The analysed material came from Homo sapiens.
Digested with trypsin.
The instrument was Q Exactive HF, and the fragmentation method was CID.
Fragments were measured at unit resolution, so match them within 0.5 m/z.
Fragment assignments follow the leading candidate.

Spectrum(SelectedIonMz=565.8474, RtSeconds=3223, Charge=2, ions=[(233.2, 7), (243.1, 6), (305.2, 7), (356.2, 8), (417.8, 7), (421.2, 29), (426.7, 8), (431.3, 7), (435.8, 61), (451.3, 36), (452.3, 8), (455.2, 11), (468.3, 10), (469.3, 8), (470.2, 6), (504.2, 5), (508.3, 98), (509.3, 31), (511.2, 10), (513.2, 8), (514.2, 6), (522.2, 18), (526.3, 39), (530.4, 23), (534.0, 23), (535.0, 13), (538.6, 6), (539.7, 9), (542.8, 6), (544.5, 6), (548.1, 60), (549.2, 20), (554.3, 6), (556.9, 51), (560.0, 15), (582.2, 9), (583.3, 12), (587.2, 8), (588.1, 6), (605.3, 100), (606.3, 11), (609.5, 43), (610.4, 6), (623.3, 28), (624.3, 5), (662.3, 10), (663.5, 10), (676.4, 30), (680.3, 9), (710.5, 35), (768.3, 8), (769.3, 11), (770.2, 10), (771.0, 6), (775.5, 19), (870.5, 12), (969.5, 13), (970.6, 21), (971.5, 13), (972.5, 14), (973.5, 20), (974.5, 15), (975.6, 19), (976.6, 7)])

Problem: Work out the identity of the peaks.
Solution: b3 at 243.1 | b4 at 356.2 | y1 at 451.3 | y1 iso1 at 452.3 | b5 at 455.2 | y2 at 508.3 | y2 iso1 at 509.3 | b6 at 526.3 | precursor-H2O 2+ at 556.9 | y3 at 605.3 | b7 at 623.3 | b7 iso1 at 624.3 | b8-H2O at 662.3 | y4 at 676.4 | b8 at 680.3 | y5 at 775.5

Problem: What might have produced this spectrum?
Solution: NGAIVAPGK(tmtpro) [0.99]

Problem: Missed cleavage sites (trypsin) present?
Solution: The peptide contains none.

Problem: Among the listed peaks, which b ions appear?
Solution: b3, b4, b5, b6, b7 and b8.